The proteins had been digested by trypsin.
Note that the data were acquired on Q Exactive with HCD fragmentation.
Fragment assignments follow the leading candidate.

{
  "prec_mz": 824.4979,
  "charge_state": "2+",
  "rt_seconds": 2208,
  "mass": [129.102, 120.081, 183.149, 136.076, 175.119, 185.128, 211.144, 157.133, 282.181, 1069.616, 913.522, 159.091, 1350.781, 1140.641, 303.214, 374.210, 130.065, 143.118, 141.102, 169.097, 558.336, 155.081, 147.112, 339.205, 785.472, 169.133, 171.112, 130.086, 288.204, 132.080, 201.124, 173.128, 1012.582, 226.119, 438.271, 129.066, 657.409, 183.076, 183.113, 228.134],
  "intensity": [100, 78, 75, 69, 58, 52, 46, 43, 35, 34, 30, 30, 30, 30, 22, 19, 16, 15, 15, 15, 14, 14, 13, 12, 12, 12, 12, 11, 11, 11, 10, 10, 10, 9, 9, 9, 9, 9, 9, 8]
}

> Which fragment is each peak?
y1 +R = 175.119 | y3 +AQ = 374.210 | y5 +AL = 558.336 | y6 +V = 657.409 | y7 +Q = 785.472 | y8 +Q = 913.522 | y9 +V = 1012.582 | y10 +G = 1069.616 | y11 +A = 1140.641 | y13 +PL = 1350.781 | b2 +AL = 185.128 | a2 = 157.133 | int AGV = 228.134 | int PLA = 282.181 | int PLAG = 339.205 | int PLAGV = 438.271

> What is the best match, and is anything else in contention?
ALLPLAGVQQVALAQR (near certain, 99%)

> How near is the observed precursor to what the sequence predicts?
Calculated m/z 824.4989 implies an error of -1.2 ppm.

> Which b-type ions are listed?
b2.